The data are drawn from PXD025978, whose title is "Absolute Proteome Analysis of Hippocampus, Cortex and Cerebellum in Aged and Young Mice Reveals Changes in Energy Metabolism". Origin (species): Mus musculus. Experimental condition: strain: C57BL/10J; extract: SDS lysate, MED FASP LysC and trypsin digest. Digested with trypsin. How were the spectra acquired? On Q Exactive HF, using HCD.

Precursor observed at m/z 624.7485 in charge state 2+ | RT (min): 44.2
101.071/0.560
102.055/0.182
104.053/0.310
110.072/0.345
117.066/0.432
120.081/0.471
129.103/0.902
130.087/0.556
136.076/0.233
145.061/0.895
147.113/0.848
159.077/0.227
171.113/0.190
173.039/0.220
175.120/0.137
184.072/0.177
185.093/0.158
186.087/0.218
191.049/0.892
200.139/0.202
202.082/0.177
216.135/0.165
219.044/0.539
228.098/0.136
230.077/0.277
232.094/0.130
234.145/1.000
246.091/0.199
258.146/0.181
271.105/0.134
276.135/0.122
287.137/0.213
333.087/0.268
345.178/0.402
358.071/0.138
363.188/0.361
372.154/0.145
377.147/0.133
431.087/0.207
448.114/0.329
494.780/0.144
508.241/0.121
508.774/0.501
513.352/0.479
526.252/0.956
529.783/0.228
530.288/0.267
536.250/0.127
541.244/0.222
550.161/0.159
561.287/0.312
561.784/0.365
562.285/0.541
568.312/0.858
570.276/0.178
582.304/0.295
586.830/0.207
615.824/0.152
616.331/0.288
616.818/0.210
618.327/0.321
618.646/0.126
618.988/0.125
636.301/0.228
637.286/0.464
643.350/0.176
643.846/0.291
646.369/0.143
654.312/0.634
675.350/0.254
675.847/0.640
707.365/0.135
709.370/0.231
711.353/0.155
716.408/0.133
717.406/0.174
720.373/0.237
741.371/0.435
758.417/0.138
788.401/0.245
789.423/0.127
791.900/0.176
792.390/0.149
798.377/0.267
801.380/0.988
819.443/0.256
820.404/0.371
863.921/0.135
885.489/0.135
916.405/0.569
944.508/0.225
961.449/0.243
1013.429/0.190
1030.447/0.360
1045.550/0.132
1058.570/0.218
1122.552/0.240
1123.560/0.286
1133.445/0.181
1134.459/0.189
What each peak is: 147.113 (y(1)), 234.145 (y(2)), 363.188 (y(3)), 526.252 (y(4)), 654.312 (y(5)), 801.380 (y(6)), 916.405 (y(7)), 1030.447 (y(8)), 219.044 (b(2)), 333.087 (b(3)), 448.114 (b(4)), 129.103 (y(1)-H2O), 130.087 (y(1)-NH3), 216.135 (y(2)-H2O), 345.178 (y(3)-H2O), 508.241 (y(4)-H2O), 636.301 (y(5)-H2O), 637.286 (y(5)-NH3), 1013.429 (y(8)-NH3), 431.087 (b(4)-NH3), 191.049 (a(2)), 377.147 (int(NDF)), 101.071 (immonium Q), 102.055 (immonium E), 120.081 (immonium F), 136.076 (immonium Y)
Rank 1: N[Deamidated]CNDFQYESK (confident)
Molecular formula: C52H73N13O21S; Theoretical neutral mass: 1247.4765 Da; Explained intensity: 41%; Bond coverage: 8 of 9; Protein match: 14-3-3 protein eta (Ywhah, P68510); Location: 111-120; Residues whose order the peaks leave open: N1-C2